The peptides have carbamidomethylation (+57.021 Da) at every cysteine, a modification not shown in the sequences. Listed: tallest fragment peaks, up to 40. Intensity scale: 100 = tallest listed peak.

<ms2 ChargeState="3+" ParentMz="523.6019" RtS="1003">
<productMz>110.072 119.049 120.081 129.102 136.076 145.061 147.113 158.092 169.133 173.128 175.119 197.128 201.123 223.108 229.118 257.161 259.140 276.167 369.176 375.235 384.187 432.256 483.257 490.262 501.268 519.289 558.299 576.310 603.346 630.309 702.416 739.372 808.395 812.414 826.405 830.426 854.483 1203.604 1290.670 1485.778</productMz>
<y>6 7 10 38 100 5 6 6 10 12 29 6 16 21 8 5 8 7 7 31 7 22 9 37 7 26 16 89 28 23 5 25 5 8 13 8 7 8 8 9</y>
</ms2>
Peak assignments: 175.12 y1 | 375.24 y3 | 432.26 y4 | 519.29 y5 | 576.31 y6 | 739.37 y7 | 826.41 y8 | 501.27 b5 | 630.31 b6 | 830.43 b8 | 158.09 y1-NH3 | 257.16 y2-NH3 | 558.30 y6-H2O | 808.40 y8-H2O | 384.19 b4-H2O | 483.26 b5-H2O | 812.41 b8-H2O | 145.06 a2 | 173.13 IS-CO internal | 201.12 IS internal | 229.12 VE internal | 136.08 Y immonium
Proposed sequence: DGTKVEISYGSGTVR - 99%
Elemental formula: C66H109N19O25 | Calculated monoisotopic mass: 1567.7842 Da | Precursor mass error: -0.2 ppm | Intensity explained: 67% | Bond coverage: 9 of 14 | Observed mass: 1567.784 Da

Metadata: The sample comes from Plasmodium falciparum 3D7. Conditions of this sample: strain: 3D7; genotype: PfMed31 HA-tagged; treatment: bait: PfMed31-HA. For digestion, trypsin was used. MS instrument: Q Exactive.